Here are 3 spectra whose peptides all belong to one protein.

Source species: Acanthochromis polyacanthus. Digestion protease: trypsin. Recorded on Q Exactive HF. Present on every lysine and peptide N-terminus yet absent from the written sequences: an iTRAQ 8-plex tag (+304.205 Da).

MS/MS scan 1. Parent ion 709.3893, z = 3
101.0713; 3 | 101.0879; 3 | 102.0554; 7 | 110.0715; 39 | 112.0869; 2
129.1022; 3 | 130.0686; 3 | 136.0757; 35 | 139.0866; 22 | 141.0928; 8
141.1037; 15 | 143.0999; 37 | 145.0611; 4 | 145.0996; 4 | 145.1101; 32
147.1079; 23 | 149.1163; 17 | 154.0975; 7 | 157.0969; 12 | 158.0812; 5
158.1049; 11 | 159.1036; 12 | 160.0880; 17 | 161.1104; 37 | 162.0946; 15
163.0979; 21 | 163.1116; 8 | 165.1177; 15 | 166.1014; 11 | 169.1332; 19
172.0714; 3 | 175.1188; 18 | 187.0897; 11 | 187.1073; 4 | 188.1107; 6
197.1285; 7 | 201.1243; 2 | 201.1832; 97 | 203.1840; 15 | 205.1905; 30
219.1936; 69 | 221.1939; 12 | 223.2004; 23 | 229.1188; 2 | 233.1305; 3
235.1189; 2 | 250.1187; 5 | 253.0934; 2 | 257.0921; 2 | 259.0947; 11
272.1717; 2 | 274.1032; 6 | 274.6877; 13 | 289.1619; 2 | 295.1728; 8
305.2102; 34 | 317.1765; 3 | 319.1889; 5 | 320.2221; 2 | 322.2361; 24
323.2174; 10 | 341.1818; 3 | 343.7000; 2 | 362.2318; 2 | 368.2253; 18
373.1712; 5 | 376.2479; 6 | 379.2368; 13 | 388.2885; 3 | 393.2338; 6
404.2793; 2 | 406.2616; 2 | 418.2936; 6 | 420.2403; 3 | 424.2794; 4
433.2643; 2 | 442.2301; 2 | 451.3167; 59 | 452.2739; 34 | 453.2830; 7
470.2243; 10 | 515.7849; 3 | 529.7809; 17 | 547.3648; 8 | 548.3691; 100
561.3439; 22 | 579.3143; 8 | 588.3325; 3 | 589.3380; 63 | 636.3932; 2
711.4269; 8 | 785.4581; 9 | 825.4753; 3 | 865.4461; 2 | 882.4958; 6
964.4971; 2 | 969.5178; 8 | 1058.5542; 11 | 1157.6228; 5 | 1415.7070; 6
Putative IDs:
1. FHPVSGEVSGNYPK [almost certain]
Peak identities:
Imm-E 102.0554
Imm-H 110.0715
Imm-Y 136.0757
int SGE 274.1032
y2++ 274.6877
b2++ 295.1728
tag ion 305.2102
int PVSG 341.1818
b3++ 343.7000
int VSGE 373.1712
b4++ 393.2338
y1 451.3167
int PVSGE 470.2243
b7++ 529.7809
y2 548.3691
a2 561.3439
b8++ 579.3143
b2 589.3380
y3 711.4269
b4 785.4581
y4 825.4753
y5 882.4958
b7 1058.5542
b8 1157.6228
b11 1415.7070

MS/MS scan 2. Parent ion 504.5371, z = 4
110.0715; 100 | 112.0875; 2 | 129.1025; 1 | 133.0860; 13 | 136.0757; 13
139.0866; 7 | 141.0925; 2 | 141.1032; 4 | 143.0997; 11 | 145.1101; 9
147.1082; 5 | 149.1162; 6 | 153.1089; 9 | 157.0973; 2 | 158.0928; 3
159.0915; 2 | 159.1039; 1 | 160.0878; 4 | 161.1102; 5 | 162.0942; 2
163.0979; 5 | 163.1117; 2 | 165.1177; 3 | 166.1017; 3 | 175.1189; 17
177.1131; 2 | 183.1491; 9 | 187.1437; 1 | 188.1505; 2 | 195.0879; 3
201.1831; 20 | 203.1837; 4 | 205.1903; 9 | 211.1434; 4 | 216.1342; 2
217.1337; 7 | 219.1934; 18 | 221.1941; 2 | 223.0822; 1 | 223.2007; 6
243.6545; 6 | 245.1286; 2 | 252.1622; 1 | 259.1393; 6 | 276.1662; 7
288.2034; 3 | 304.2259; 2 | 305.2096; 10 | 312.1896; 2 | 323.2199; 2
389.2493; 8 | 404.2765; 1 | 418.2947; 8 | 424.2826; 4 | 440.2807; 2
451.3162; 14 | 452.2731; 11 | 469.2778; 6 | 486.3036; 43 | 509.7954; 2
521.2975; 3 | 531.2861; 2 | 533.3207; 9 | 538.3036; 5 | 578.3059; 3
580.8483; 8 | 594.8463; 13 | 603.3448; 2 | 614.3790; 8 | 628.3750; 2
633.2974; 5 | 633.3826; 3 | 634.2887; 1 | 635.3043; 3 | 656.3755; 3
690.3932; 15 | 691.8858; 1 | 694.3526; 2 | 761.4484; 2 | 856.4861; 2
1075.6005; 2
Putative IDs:
1. LDTIRDGLHGFPITR [almost certain]
Peak identities:
Imm-H 110.0715
Imm-R-NH3 112.0875
y1-NH3 158.0928
y1 175.1189
int PI-CO 183.1491
int HG 195.0879
int PI 211.1434
int FP-CO 217.1337
y4++ 243.6545
int FP 245.1286
y2-NH3 259.1393
y2 276.1662
tag ion 305.2096
int PIT 312.1896
y3 389.2493
b1 418.2947
y4-NH3 469.2778
y4 486.3036
b6++ 509.7954
b2 533.3207
b7++ 538.3036
b8++ 594.8463
y6 690.3932
b10++ 691.8858
b7 1075.6005

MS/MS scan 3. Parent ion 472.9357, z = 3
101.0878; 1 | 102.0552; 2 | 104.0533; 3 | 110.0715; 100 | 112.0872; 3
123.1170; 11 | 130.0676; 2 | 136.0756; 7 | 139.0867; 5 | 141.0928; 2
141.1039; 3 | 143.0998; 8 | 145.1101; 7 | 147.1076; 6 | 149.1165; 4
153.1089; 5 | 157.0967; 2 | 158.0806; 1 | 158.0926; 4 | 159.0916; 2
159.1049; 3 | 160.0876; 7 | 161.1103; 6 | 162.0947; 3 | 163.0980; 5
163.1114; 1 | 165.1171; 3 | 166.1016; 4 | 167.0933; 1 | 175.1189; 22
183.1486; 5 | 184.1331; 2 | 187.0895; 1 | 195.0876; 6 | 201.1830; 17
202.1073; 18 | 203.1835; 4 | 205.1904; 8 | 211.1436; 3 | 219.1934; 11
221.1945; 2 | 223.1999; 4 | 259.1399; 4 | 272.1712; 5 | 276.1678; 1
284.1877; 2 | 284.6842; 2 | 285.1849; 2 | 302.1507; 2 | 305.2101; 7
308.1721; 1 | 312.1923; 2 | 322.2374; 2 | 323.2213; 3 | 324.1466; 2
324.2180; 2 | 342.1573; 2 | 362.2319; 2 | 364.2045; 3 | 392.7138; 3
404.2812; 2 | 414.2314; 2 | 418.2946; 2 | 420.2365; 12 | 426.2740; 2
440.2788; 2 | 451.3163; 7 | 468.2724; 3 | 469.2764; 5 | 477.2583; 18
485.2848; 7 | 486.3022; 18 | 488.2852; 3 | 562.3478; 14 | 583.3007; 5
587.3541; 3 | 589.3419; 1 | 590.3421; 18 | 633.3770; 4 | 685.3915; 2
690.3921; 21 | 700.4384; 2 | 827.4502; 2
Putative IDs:
1. DGLHGFPITR [almost certain]
Peak identities:
Imm-H 110.0715
Imm-R-NH3 112.0872
y1-NH3 158.0926
int HG-CO 167.0933
y1 175.1189
int PI-CO 183.1486
int HG 195.0876
int PI 211.1436
y2-NH3 259.1399
y2 276.1678
int GFP 302.1507
tag ion 305.2101
int GLH 308.1721
int PIT 312.1923
int HGF 342.1573
b4++ 364.2045
b5++ 392.7138
y7++ 414.2314
b1 420.2365
y4-NH3 469.2764
b2 477.2583
y4 486.3022
a3 562.3478
b3 590.3421
y5 633.3770
y6 690.3921
y7 827.4502

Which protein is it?
Hemopexin (A0A3Q1ENM3).

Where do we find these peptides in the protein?
FHPVSGEVSGNYPK (205-218), LDTIRDGLHGFPITR (268-282), DGLHGFPITR (273-282).

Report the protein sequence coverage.
They cover 7% of the protein, 29 of its 431 residues.